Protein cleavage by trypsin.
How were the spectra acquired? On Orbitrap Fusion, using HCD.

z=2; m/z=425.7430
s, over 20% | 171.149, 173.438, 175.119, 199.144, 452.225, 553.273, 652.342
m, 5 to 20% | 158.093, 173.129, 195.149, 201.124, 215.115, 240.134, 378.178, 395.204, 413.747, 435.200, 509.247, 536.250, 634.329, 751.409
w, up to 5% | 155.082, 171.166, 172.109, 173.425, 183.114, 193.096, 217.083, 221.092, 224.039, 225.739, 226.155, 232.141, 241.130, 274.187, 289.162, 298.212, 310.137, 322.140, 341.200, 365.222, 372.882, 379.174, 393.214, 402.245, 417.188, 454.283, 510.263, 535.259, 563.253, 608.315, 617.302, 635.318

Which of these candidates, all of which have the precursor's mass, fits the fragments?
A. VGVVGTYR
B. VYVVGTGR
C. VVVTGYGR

C, which is VVVTGYGR. Series b and y, matched ions: 2 for A, 3 for B and 9 for C.

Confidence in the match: very high
Fragment assignments:
* 158.093 = y1-NH3
* 171.149 = a2
* 173.129 = internal-VT-CO
* 175.119 = y1
* 183.114 = internal-VT-H2O
* 193.096 = internal-GY-CO
* 199.144 = b2
* 201.124 = internal-VT
* 215.115 = y2-NH3
* 221.092 = internal-GY
* 232.141 = y2
* 298.212 = b3
* 322.140 = internal-TGY
* 378.178 = y3-NH3
* 395.204 = y3
* 435.200 = y4-NH3
* 452.225 = y4
* 535.259 = y5-H2O
* 536.250 = y5-NH3
* 553.273 = y5
* 634.329 = y6-H2O
* 635.318 = y6-NH3
* 652.342 = y6
* 751.409 = y7